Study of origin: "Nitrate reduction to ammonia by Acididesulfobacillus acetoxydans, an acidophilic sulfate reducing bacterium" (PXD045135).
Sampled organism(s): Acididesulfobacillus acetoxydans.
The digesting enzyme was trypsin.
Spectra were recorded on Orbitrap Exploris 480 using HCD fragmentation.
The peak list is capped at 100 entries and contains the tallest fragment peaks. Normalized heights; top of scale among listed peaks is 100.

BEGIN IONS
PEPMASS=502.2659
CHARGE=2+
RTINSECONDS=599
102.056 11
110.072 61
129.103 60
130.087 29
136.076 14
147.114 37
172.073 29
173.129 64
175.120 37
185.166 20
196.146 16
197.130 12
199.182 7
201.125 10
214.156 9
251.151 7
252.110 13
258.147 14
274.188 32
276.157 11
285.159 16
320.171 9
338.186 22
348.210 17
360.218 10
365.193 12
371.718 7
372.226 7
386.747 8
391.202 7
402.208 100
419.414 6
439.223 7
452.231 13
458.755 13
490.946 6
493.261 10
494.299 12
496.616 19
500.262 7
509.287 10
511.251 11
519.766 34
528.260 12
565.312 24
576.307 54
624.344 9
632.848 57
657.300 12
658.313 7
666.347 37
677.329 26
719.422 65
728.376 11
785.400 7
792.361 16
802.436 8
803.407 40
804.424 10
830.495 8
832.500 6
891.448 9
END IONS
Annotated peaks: E immonium = 102.056, H immonium = 110.072, y(1)-H2O = 129.103, y(1)-NH3 = 130.087, Y immonium = 136.076, y(1) = 147.114, a(2) = 173.129, b(2) = 201.125, internal LH = 251.151, internal HN = 252.110, y(2)-H2O = 258.147, y(2) = 276.157, b(3)-H2O = 320.171, b(3) = 338.186, internal LHN = 365.193, internal NLY = 391.202, y(6)++ = 402.208, y(3) = 439.223, b(4) = 452.231, y(7)++ = 458.755, precursor-H2O++ = 493.261, internal HNLY = 528.260, b(5) = 565.312, y(5) = 666.347, b(6) = 728.376, y(6)-H2O = 785.400, y(6) = 803.407
Suggested sequence: SLHNLYEK
Conf.: confident, 99%
Not ruled out: n/a
Modified residues: none
Molecular formula: C45H70N12O14
Error: +3.8 ppm
Intensity explained: 51%
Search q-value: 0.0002
Protein match: Cyanophycinase (DEACI_0519, A0A8S0Y1S4)
Taxon: Acididesulfobacillus acetoxydans
Precursor neutral mass: 1002.517 Da
Residues the ladder does not order: none
Likely co-fragmented peptide: NGLPLHGPAK, 2+, precursor 502.29. Ions: b(2) = 172.073, b(3) = 285.159, y(4) = 372.226, y(5) = 509.287, y(7) = 719.422